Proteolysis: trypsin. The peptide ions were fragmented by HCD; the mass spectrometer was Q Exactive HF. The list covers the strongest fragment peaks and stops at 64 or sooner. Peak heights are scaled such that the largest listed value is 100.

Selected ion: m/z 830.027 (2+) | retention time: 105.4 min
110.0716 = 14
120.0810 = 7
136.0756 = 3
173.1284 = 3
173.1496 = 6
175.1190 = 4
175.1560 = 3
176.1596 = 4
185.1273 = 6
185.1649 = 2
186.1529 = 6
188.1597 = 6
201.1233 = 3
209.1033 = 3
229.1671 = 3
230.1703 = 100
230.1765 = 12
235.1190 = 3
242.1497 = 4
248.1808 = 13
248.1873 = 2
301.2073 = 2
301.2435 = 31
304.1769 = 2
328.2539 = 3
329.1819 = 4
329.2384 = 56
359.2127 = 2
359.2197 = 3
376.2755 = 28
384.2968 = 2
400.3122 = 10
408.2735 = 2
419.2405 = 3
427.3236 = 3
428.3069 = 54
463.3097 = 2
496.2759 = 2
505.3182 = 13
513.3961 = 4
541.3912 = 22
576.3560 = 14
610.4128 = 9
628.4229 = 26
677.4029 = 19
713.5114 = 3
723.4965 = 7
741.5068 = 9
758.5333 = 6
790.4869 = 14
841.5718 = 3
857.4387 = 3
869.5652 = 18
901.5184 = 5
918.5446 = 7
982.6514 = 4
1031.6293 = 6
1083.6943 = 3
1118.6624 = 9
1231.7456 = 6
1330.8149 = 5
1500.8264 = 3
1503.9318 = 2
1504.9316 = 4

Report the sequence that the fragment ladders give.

The precursor sits at m/z 830.027 with charge 2+, so the neutral mass is 1658.039 Da.

Starting from water plus a proton (19.018), the y series reads from the C-terminus:
y1 376.2755: +357.2577 = K(+229.16)
y2 505.3182: +129.0427 = E
y3 576.3560: +71.0378 = A
y4 677.4029: +101.0469 = T
y5 790.4869: +113.0840 = L/I
y6 918.5446: +128.0577 = Q
y7 1031.6293: +113.0847 = L/I
y8 1118.6624: +87.0331 = S
y9 1231.7456: +113.0832 = L/I
y10 1330.8149: +99.0693 = V
Going from the last y ion to the whole peptide (MH+): 328.23 = V with the terminal +229.16

In the b series, reading runs from the N-terminus and begins at a proton (1.007):
b1 329.2384: +328.2311 = V with the terminal +229.16
b2 428.3069: +99.0685 = V
b3 541.3912: +113.0843 = L/I
b4 628.4229: +87.0317 = S
b5 741.5068: +113.0839 = L/I
b6 869.5652: +128.0584 = Q
b7 982.6514: +113.0862 = L/I
b8 1083.6943: +101.0429 = T
How far from the last b ion to MH+ minus water? 557.34 = an unresolved gap

Peptide match (tmt)-VVISLQLTAEK(tmt); calc. mass 1658.038 Da. The mass differences alone cannot distinguish L from I.

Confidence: 99%
Annotated peaks:
m/z 173.1284: int IS-28
m/z 201.1233: int IS
m/z 230.1703: whole tag
m/z 242.1497: int LQ
m/z 301.2435: a1
m/z 329.1819: int SLQ
m/z 329.2384: b1
m/z 376.2755: y1
m/z 400.3122: a2
m/z 428.3069: b2
m/z 505.3182: y2
m/z 513.3961: a3
m/z 541.3912: b3
m/z 576.3560: y3
m/z 610.4128: b4-18
m/z 628.4229: b4
m/z 677.4029: y4
m/z 713.5114: a5
m/z 723.4965: b5-18
m/z 741.5068: b5
m/z 790.4869: y5
m/z 841.5718: a6
m/z 869.5652: b6
m/z 901.5184: y6-17
m/z 918.5446: y6
m/z 982.6514: b7
m/z 1031.6293: y7
m/z 1083.6943: b8
m/z 1118.6624: y8
m/z 1231.7456: y9
m/z 1330.8149: y10